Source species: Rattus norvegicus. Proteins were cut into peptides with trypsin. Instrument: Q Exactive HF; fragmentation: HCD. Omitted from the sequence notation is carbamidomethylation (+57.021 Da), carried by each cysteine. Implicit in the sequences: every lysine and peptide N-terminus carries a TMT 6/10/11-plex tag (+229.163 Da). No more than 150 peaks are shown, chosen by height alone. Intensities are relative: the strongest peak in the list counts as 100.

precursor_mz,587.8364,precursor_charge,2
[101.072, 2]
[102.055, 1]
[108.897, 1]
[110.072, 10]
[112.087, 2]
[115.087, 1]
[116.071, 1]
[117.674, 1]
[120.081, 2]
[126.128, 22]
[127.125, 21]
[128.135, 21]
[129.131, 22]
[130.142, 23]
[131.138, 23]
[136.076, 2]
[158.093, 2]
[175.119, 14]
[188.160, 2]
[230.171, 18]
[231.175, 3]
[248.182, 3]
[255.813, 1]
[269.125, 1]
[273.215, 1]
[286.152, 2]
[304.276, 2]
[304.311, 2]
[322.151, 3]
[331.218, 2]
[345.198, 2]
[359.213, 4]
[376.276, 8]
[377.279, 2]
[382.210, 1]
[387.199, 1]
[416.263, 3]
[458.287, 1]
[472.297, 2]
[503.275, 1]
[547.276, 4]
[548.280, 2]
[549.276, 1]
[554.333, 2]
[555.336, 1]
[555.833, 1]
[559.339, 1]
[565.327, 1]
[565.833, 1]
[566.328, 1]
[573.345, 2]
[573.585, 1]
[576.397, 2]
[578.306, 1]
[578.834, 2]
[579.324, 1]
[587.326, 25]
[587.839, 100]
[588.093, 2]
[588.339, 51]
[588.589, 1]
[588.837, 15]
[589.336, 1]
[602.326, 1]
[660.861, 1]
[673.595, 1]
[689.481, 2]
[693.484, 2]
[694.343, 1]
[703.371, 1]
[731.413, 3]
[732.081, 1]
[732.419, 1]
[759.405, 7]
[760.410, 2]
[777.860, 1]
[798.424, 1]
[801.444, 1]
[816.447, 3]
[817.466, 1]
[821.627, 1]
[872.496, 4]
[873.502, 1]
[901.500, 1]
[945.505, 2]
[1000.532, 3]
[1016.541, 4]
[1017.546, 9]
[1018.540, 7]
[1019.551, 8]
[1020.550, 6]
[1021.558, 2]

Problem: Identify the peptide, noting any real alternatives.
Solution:
1) ELTGELQR | 98%

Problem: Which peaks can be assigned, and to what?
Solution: 101.072 = imm(Q) | 102.055 = imm(E) | 112.087 = imm(R-NH3) | 126.128 = tag reporter | 127.125 = tag reporter | 128.135 = tag reporter | 129.131 = tag reporter | 130.142 = tag reporter | 131.138 = tag reporter | 158.093 = y1-NH3 | 175.119 = y1 | 230.171 = intact tag | 231.175 = intact tag iso1 | 286.152 = y2-NH3 | 331.218 = a1 | 359.213 = b1 | 416.263 = y3 | 472.297 = b2 | 573.345 = b3 | 578.834 = p-H2O++ | 579.324 = p-NH3++ | 587.839 = p++ | 588.339 = p++ iso1 | 588.837 = p++ iso2 | 589.336 = p++ iso3 | 602.326 = y5 | 703.371 = y6 | 731.413 = a5 | 732.419 = a5 iso1 | 759.405 = b5 | 760.410 = b5 iso1 | 816.447 = y7 | 872.496 = b6 | 873.502 = b6 iso1

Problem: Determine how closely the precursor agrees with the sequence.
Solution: We calculate m/z 587.8351, so the error is +2.2 ppm.

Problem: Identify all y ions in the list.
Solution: y1, y3, y5, y6 and y7.